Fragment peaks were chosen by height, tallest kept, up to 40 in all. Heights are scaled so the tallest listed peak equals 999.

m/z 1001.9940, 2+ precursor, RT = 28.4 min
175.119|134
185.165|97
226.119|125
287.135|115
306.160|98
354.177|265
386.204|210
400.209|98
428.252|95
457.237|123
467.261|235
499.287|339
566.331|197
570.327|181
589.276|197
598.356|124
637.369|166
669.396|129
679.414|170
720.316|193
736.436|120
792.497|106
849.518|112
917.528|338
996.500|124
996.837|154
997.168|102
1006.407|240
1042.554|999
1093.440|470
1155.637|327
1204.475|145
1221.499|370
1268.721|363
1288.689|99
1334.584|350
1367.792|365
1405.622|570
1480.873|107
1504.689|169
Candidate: LVSGAAVALQSGNDMGPEMR - 0.99
Modifications: none | Chemical formula: C82H139N25O29S2 | Monoisotopic mass: 2001.9612 Da | Share of listed intensity explained: 45% | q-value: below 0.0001 | Taxon: Akkermansia muciniphila | Measured neutral mass: 2001.973 Da | Residues the ladder does not order: L1-A5, G12-D14, G16-E18
Ions assigned: 175.12 y(1), 185.17 a(2), 287.14 int SGAA, 306.16 y(2), 386.20 int LQSG, 428.25 b(5), 499.29 b(6), 589.28 y(5), 598.36 b(7), 669.40 b(8), 720.32 y(6), 1006.41 y(9), 1093.44 y(10), 1204.48 y(11)-NH3, 1221.50 y(11), 1334.58 y(12), 1405.62 y(13), 1504.69 y(14)
Probable co-eluting peptide: VAPQQIVIIPVTPKEESR (2+, m/z 1002.58): 637.37 b(6), 736.44 b(7), 849.52 b(8), 1042.55 y(9), 1155.64 y(10), 1268.72 y(11), 1367.79 y(12), 1480.87 y(13)

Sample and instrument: The sample analysed here came from Akkermansia muciniphila ATCC BAA-835. The digesting enzyme was trypsin. MS2 spectra: HCD, acquired on Orbitrap Exploris 480.